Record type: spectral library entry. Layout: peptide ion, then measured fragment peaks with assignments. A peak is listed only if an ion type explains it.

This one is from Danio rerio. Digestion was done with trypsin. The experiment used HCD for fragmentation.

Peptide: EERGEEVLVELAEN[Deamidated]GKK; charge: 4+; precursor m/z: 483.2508
- mz=730.302 int=1000 [b6+]
- mz=647.337 int=738 [y6+]
- mz=712.291 int=733 [b6-H2O+]
- mz=829.370 int=690 [b7+]
- mz=447.257 int=646 [y4+]
- mz=185.165 int=644 [int(VL-CO)]
- mz=760.422 int=557 [y7+]
- mz=201.124 int=506 [int(EV-CO)]
- mz=889.464 int=483 [y8+]
- mz=229.119 int=475 [int(EV)]
- mz=942.455 int=439 [b8+]
- mz=576.300 int=401 [y5+]
- mz=332.230 int=371 [y3+]
- mz=811.360 int=362 [b7-H2O+]
- mz=583.248 int=360 [b5-H2O+]
- mz=213.160 int=340 [int(VL)]
- mz=436.231 int=311 [y8-H2O++]
- mz=215.139 int=246 [int(EL-CO)]
- mz=601.259 int=224 [b5+]
- mz=924.445 int=206 [b8-H2O+]
- mz=558.289 int=194 [y5-H2O+]
- mz=702.307 int=177 [a6+]
- mz=871.454 int=176 [y8-H2O+]
- mz=342.203 int=164 [int(EVL)]
- mz=454.205 int=141 [b4-H2O+]
- mz=186.124 int=124 [int(GK)]
- mz=157.134 int=123 [int(LA-CO)]
- mz=494.771 int=119 [y9++]
- mz=1170.567 int=113 [b10+]
- mz=201.087 int=111 [int(AE)]
- mz=629.325 int=103 [y6-H2O+]
- mz=742.410 int=101 [y7-H2O+]
- mz=988.532 int=100 [y9+]
- mz=445.237 int=96 [y8++]
- mz=243.135 int=96 [int(EL)]
- mz=415.190 int=94 [b3+]
- mz=1041.520 int=93 [b9+]
- mz=279.649 int=89 [y5-H2O++]
- mz=471.730 int=89 [b8++]
- mz=301.151 int=85 [int(N[Deamidated]GK)]
- mz=185.129 int=85 [int(LA)]
- mz=801.377 int=78 [a7+]
- mz=275.208 int=76 [y2+]
- mz=429.247 int=75 [y4-H2O+]
- mz=380.714 int=73 [y7++]
- mz=173.092 int=69 [int(AE-CO)]
- mz=430.195 int=63 [int(EN[Deamidated]GK)]
- mz=914.459 int=62 [a8+]
- mz=324.172 int=61 [y6++]
- mz=292.128 int=60 [b5-H2O++]
- mz=241.083 int=56 [b2-H2O+]
- mz=573.265 int=53 [a5+]
- mz=551.312 int=51 [y10++]
- mz=397.183 int=50 [b3-H2O+]
- mz=365.655 int=50 [b6++]
- mz=356.650 int=45 [b6-H2O++]
- mz=166.619 int=43 [y3++]
- mz=430.231 int=42 [y4-NH3+]
- mz=296.162 int=40 [int(ELA-H2O)]
- mz=314.172 int=38 [int(ELA)]
- mz=225.124 int=36 [int(EL-H2O)]
- mz=462.725 int=35 [b8-H2O++]
- mz=1023.513 int=34 [b9-H2O+]
- mz=1152.557 int=31 [b10-H2O+]
- mz=413.241 int=31 [int(VELA)]
Match confidence: secure

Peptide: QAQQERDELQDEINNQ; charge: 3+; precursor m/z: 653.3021
- mz=726.823 int=1000 [b12-H2O++]
- mz=662.302 int=978 [b11-H2O++]
- mz=968.410 int=750 [b8-NH3+]
- mz=244.094 int=726 [y2-NH3+]
- mz=1081.498 int=587 [b9-NH3+]
- mz=261.120 int=472 [y2+]
- mz=1098.520 int=419 [b9+]
- mz=245.078 int=371 [int(DE)]
- mz=311.136 int=343 [b3-NH3+]
- mz=671.307 int=343 [b11++]
- mz=604.789 int=322 [b10-H2O++]
- mz=227.067 int=301 [int(DE-H2O)]
- mz=1470.647 int=296 [b12+]
- mz=985.435 int=285 [b8+]
- mz=1341.609 int=278 [b11+]
- mz=172.109 int=253 [a2+]
- mz=200.103 int=246 [b2+]
- mz=484.216 int=246 [b8-H2O++]
- mz=358.137 int=241 [y3-NH3+]
- mz=1226.581 int=217 [b10+]
- mz=540.758 int=211 [b9-H2O++]
- mz=735.826 int=209 [b12++]
- mz=1453.624 int=203 [b12-NH3+]
- mz=328.163 int=201 [b3+]
- mz=1324.584 int=186 [b11-NH3+]
- mz=1209.548 int=175 [b10-NH3+]
- mz=373.138 int=175 [int(QDE)]
- mz=493.221 int=170 [b8++]
- mz=229.093 int=165 [int(NN)]
- mz=182.093 int=164 [b2-H2O+]
- mz=183.077 int=157 [b2-NH3+]
- mz=839.371 int=151 [b7-NH3+]
- mz=549.766 int=145 [b9++]
- mz=357.179 int=132 [int(LQD)]
- mz=783.369 int=125 [b13-H2O++]
- mz=613.795 int=104 [b10++]
- mz=228.135 int=104 [int(IN)]
- mz=217.083 int=96 [int(DE-CO)]
- mz=1080.511 int=95 [b9-H2O+]
- mz=401.179 int=82 [int(ERD)]
- mz=375.164 int=78 [y3+]
- mz=724.339 int=75 [b6-NH3+]
Match confidence: secure

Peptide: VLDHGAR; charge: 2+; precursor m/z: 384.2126
- mz=86.097 int=1000 [L/I immonium]
- mz=440.237 int=742 [y4+]
- mz=555.265 int=734 [y5+]
- mz=185.165 int=479 [a2+]
- mz=334.678 int=465 [y6++]
- mz=220.622 int=406 [y4++]
- mz=278.136 int=327 [y5++]
- mz=668.349 int=299 [y6+]
- mz=303.178 int=290 [y3+]
- mz=175.119 int=207 [y1+]
- mz=110.072 int=193 [H immonium]
- mz=229.119 int=187 [int(LD)]
- mz=325.673 int=114 [y6-H2O++]
- mz=201.124 int=95 [int(LD-CO)]
- mz=213.160 int=91 [b2+]
- mz=253.094 int=89 [int(DH)]
- mz=269.131 int=70 [y5-H2O++]
- mz=225.099 int=49 [int(DH-CO)]
- mz=423.211 int=48 [y4-NH3+]
- mz=538.238 int=46 [y5-NH3+]
- mz=285.168 int=41 [y3-H2O+]
- mz=246.157 int=38 [y2+]
- mz=158.093 int=33 [y1-NH3+]
- mz=375.206 int=26 [prec-H2O++]
- mz=650.343 int=23 [y6-H2O+]
- mz=112.087 int=23 [R-NH3 immonium]
- mz=310.115 int=21 [int(DHG)]
- mz=195.088 int=19 [int(HG)]
- mz=286.153 int=19 [y3-NH3+]
- mz=366.178 int=18 [int(LDH)]
- mz=422.227 int=17 [y4-H2O+]
- mz=381.153 int=16 [int(DHGA)]
- mz=651.327 int=14 [y6-NH3+]
- mz=88.039 int=11 [D immonium]
- mz=328.187 int=11 [b3+]
- mz=157.109 int=10 [y1-H2O+]
Match confidence: secure

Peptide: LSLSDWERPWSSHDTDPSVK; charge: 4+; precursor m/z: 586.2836
- mz=430.267 int=1000 [y4+]
- mz=173.129 int=927 [a2+]
- mz=201.124 int=403 [b2+]
- mz=1014.959 int=301 [y17++]
- mz=761.368 int=143 [y7+]
- mz=183.113 int=138 [b2-H2O+]
- mz=971.440 int=129 [y16++]
- mz=676.975 int=106 [y17+++]
- mz=913.926 int=103 [y15++]
- mz=246.182 int=96 [y2+]
- mz=412.255 int=92 [y4-H2O+]
- mz=646.344 int=73 [y6+]
- mz=354.141 int=71 [int(HDT)]
- mz=820.890 int=68 [y14++]
- mz=756.371 int=67 [y13++]
- mz=714.672 int=65 [y18+++]
- mz=469.169 int=65 [int(HDTD)]
- mz=333.214 int=54 [y3+]
- mz=743.682 int=53 [y19+++]
Match confidence: secure

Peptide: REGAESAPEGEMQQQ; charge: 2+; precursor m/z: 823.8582
- mz=701.323 int=1000 [b7+]
- mz=1113.483 int=854 [b11+]
- mz=258.109 int=719 [y2-NH3+]
- mz=257.125 int=666 [y2-H2O+]
- mz=673.331 int=590 [a7+]
- mz=1373.585 int=488 [b13+ iso1]
- mz=1245.527 int=417 [b12+ iso1]
- mz=1244.521 int=405 [b12+]
- mz=927.419 int=386 [b9+]
- mz=1372.582 int=354 [b13+]
- mz=1216.529 int=323 [a12+]
- mz=1345.589 int=314 [a13+ iso1]
- mz=1344.587 int=290 [a13+]
- mz=275.135 int=248 [y2+]
- mz=543.254 int=238 [b5+]
- mz=946.397 int=236 [y8+]
- mz=413.168 int=217 [int(PEGE)]
- mz=1085.493 int=217 [a11+]
- mz=385.185 int=204 [y3-H2O+]
- mz=386.167 int=192 [y3-NH3+]
- mz=630.287 int=188 [b6+]
- mz=984.439 int=177 [b10+]
- mz=1473.654 int=124 [a14+ iso1]
- mz=1501.647 int=118 [b14+ iso1]
- mz=388.165 int=98 [int(MQQ)]
- mz=1500.650 int=93 [b14+]
- mz=284.125 int=89 [int(PEG)]
- mz=1472.645 int=85 [a14+]
- mz=672.269 int=83 [int(PEGEMQ)]
- mz=517.210 int=83 [y4-NH3+]
- mz=899.424 int=82 [a9+]
- mz=414.210 int=70 [b4+]
Match confidence: secure

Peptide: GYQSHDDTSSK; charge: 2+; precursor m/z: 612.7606
- mz=193.098 int=1000 [a2+]
- mz=652.280 int=690 [y6+]
- mz=876.371 int=668 [y8+]
- mz=789.339 int=430 [y7+]
- mz=136.076 int=371 [Y immonium]
- mz=494.206 int=351 [y9-NH3++]
- mz=129.103 int=337 [y1-H2O+]
- mz=147.113 int=336 [y1+]
- mz=422.225 int=332 [y4+]
- mz=234.145 int=331 [y2+]
- mz=537.253 int=290 [y5+]
- mz=221.092 int=281 [b2+]
- mz=130.087 int=218 [y1-NH3+]
- mz=493.713 int=198 [y9-H2O++]
- mz=803.297 int=191 [b7+]
- mz=987.404 int=178 [y9-NH3+]
- mz=321.177 int=141 [y3+]
- mz=395.173 int=141 [y7++]
- mz=438.689 int=139 [y8++]
- mz=545.248 int=138 [a5+]
- mz=349.151 int=125 [b3+]
- mz=216.135 int=114 [y2-H2O+]
- mz=604.252 int=110 [prec-NH3++]
- mz=502.718 int=107 [y9++]
- mz=603.755 int=104 [prec-H2O++]
- mz=225.099 int=100 [int(SH)]
- mz=858.362 int=97 [y8-H2O+]
- mz=1004.432 int=93 [y9+]
- mz=771.329 int=92 [y7-H2O+]
- mz=573.242 int=87 [b5+]
- mz=584.250 int=83 [y10++]
- mz=973.367 int=80 [b9-H2O+]
- mz=688.271 int=80 [b6+]
- mz=634.269 int=72 [y6-H2O+]
- mz=455.153 int=71 [int(SHDD)]
- mz=368.121 int=69 [int(HDD)]
- mz=555.233 int=63 [b5-H2O+]
- mz=986.419 int=61 [y9-H2O+]
- mz=1060.398 int=57 [b10-H2O+]
- mz=216.098 int=55 [int(QS)]
- mz=292.129 int=53 [int(YQ)]
- mz=904.346 int=49 [b8+]
- mz=886.339 int=48 [b8-H2O+]
- mz=1078.408 int=48 [b10+]
- mz=436.183 int=46 [b4+]
- mz=991.378 int=46 [b9+]
- mz=198.088 int=44 [int(QS-H2O)]
- mz=429.684 int=37 [y8-H2O++]
- mz=635.255 int=36 [y6-NH3+]
- mz=418.173 int=34 [b4-H2O+]
- mz=197.104 int=31 [int(SH-CO)]
- mz=519.241 int=31 [y5-H2O+]
- mz=188.103 int=30 [int(QS-CO)]
- mz=404.216 int=30 [y4-H2O+]
- mz=353.158 int=25 [int(QSH)]
- mz=253.093 int=24 [int(HD)]
- mz=335.147 int=23 [int(QSH-H2O)]
- mz=963.384 int=22 [a9+]
Match confidence: secure